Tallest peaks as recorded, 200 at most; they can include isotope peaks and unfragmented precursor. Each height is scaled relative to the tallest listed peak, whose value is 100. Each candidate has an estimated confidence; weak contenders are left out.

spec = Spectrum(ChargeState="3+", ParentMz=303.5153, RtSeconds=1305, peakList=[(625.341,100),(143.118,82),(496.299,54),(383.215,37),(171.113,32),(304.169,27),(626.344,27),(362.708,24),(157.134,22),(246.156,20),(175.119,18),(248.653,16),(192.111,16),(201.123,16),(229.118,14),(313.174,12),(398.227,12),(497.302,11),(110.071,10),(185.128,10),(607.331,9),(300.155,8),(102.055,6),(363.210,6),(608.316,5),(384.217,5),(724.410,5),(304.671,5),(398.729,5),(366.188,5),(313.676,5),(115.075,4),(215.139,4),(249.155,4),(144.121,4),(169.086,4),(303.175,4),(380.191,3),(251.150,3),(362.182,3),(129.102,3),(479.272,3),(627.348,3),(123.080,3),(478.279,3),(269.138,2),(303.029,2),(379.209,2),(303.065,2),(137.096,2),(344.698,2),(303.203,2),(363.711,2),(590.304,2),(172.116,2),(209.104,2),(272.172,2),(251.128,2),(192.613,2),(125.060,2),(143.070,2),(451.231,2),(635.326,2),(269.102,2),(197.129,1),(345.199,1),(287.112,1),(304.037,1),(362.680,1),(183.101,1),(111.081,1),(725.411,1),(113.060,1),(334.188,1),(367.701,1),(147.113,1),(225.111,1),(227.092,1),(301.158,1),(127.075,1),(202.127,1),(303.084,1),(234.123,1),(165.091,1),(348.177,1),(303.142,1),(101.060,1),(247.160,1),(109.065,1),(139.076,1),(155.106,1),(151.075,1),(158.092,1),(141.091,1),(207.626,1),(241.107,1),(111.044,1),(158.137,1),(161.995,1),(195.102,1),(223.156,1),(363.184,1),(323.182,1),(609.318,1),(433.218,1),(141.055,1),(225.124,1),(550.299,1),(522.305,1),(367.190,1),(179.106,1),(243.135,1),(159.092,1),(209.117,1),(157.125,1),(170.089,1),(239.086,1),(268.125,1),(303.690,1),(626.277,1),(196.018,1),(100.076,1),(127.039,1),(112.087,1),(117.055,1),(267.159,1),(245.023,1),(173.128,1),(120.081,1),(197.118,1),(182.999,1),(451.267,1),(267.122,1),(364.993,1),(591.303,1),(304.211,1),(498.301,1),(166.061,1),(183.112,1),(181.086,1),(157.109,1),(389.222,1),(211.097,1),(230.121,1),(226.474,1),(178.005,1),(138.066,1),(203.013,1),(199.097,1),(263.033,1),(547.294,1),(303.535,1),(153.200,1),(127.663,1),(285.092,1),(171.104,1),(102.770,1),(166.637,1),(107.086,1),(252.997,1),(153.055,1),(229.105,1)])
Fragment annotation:
* 102.055 = immonium E
* 110.071 = immonium H
* 112.087 = immonium R-NH3
* 143.118 = internal AV-CO
* 144.121 = internal AV-CO M+1
* 157.109 = y1-H2O
* 157.134 = a2
* 158.092 = y1-NH3
* 158.137 = a2 M+1
* 171.113 = internal AV
* 172.116 = internal AV M+1
* 175.119 = y1
* 185.128 = b2
* 192.111 = y3++
* 192.613 = y3++ M+1
* 201.123 = internal VE-CO
* 202.127 = internal VE-CO M+1
* 209.104 = internal HA
* 209.117 = y5+++
* 215.139 = internal EL-CO
* 223.156 = internal LH-CO
* 225.124 = internal EL-H2O
* 229.118 = internal VE
* 230.121 = internal VE M+1
* 243.135 = internal EL
* 246.156 = y2
* 247.160 = y2 M+1
* 248.653 = y4++
* 249.155 = y4++ M+1
* 251.150 = internal LH
* 300.155 = internal AVE
* 301.158 = internal AVE M+1
* 313.174 = y5++
* 313.676 = y5++ M+1
* 362.182 = internal ELH-H2O
* 362.708 = y6++
* 363.184 = internal ELH-H2O M+1
* 363.210 = y6++ M+1
* 363.711 = y6++ M+2
* 366.188 = y3-NH3
* 367.190 = y3-NH3 M+1
* 380.191 = internal ELH
* 383.215 = y3
* 384.217 = y3 M+1
* 389.222 = y7-H2O++
* 398.227 = y7++
* 398.729 = y7++ M+1
* 451.231 = internal ELHA
* 479.272 = y4-NH3
* 496.299 = y4
* 497.302 = y4 M+1
* 498.301 = y4 M+2
* 607.331 = y5-H2O
* 608.316 = y5-NH3
* 609.318 = y5-NH3 M+1
* 625.341 = y5
* 626.344 = y5 M+1
* 627.348 = y5 M+2
* 724.410 = y6
* 725.411 = y6 M+1
Rank 1: LAVELHAR
Probability correct: 99%
Modified residues: none
Molecular formula: C40H69N13O11
Precursor mass error: +0.1 ppm
Explained intensity: 81%
Bond coverage: 7 of 7
Neutral mass: 907.524 Da

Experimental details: Digestion: trypsin. Instrument: Orbitrap Exploris 480, HCD.